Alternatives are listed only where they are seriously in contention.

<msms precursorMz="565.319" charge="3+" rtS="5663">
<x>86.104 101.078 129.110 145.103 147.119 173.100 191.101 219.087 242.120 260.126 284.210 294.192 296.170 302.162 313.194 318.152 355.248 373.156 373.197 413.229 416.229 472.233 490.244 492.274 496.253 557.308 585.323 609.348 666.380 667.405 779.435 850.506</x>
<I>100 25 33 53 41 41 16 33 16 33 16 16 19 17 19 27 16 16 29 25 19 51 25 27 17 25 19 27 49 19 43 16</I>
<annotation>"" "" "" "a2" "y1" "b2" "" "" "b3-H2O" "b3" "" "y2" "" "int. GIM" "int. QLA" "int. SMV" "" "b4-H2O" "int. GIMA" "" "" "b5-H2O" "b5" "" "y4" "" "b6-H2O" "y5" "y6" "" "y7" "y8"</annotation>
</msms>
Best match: TASMVLQLALGIMAFK (confidence 0.99)
Molecular formula: C77H132N18O20S2
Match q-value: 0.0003
Protein's organism: Helicobacter pylori

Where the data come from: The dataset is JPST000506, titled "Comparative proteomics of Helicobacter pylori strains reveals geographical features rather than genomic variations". Proteins were subjected to digestion with trypsin.